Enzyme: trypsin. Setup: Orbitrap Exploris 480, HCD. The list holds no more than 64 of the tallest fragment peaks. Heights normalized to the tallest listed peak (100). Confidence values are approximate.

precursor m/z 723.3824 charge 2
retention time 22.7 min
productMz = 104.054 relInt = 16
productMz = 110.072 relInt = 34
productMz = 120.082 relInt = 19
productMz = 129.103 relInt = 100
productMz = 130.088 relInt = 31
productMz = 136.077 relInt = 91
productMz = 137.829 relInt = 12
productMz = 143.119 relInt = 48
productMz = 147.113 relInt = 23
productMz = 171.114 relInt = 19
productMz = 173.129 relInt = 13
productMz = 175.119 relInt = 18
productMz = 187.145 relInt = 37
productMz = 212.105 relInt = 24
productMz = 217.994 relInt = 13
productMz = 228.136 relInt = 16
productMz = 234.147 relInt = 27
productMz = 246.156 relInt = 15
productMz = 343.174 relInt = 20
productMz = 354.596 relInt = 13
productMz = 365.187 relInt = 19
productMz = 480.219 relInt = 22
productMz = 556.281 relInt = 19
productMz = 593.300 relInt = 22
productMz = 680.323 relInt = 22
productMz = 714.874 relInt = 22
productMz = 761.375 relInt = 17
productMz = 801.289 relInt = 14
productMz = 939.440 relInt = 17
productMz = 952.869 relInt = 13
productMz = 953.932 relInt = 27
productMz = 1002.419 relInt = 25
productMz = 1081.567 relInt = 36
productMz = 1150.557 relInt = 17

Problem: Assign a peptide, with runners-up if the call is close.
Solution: RADVNPISIDMSK
Match confidence: near certain
Next best: -

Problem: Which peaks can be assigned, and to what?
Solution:
104.05 imm. M
129.10 y1-H2O
130.09 y1-NH3
147.11 y1
234.15 y2
343.17 b3
365.19 y3
480.22 y4
556.28 b5
593.30 y5
680.32 y6
714.87 precursor-NH3 2+
1081.57 b10

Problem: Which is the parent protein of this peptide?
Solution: Flagellar motor switch protein FliM (fliM, A0A4P6HLW0, Solidesulfovibrio carbinolicus), residues 76 to 88.

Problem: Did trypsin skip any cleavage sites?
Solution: The count is 1, after R1.

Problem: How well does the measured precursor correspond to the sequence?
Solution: The calculated m/z is 723.3745, so the error is +10.9 ppm.

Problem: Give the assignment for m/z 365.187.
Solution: The ion y3 accounts for m/z 365.187: the last 3 residues (MSK), charge 1+.